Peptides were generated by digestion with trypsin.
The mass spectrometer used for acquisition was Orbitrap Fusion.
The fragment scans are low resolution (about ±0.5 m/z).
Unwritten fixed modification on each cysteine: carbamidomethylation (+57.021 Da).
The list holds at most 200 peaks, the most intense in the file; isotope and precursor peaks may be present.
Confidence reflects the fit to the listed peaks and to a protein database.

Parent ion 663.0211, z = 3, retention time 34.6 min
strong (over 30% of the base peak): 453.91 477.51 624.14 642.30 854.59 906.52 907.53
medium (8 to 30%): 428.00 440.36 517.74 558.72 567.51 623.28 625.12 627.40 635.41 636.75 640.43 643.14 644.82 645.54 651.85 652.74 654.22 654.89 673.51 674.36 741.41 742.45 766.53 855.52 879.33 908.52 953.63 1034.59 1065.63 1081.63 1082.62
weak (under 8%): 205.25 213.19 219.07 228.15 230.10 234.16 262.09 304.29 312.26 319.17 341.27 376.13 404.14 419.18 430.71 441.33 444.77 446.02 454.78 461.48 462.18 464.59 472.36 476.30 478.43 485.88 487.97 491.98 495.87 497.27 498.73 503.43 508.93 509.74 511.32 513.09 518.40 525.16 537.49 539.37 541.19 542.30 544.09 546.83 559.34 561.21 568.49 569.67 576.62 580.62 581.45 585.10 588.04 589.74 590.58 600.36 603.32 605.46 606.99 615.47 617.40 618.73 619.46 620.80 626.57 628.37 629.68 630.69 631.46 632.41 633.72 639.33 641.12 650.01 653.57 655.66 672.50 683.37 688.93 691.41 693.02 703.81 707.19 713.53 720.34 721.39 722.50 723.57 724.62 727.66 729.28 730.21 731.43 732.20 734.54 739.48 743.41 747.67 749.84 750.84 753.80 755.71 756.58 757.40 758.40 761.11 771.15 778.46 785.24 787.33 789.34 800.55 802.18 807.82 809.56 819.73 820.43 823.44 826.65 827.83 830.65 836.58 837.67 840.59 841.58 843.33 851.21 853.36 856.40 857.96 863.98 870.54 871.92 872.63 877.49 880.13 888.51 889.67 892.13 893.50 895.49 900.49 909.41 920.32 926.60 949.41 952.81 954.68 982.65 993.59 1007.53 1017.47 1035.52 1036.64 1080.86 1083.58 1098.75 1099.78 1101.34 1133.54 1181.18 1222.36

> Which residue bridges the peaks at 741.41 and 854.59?
Spacing 113.18 -> leucine or isoleucine (L/I), residue mass 113.08.

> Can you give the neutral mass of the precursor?
Mass (neutral) 1986.041 Da, computed as (m/z − 1.00728) × 3.

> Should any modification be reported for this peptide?
No, none to report.

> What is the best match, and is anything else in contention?
TQIEGLVIVQPSVFGDER
How sure: 99%

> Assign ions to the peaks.
b2+ 230.10 | y3+ 419.18 | b8++ 428.00 | y8++ 453.91 | y4+ 476.30 | b9++ 477.51 | y9++ 517.74 | y10++ 567.51 | y5+ 623.28 | y11++ 624.14 | b6+ 642.30 | b6+ M+1 643.14 | y12++ 673.51 | b7+ 741.41 | b7+ M+1 742.45 | b8+ 854.59 | b8+ M+1 855.52 | y16++ 879.33 | y8+ 906.52 | y8+ M+1 907.53 | b9+ 953.63 | b9+ M+1 954.68 | y9+ 1034.59 | y9+ M+1 1035.52 | b10+ 1081.63 | b10+ M+1 1082.62 | y10+ 1133.54

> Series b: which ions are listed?
b2, b6, b7, b8, b9 and b10.

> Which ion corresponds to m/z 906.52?
m/z: 906.52 | Ion: y8+ | Description: the last 8 residues (PSVFGDER), charge 1+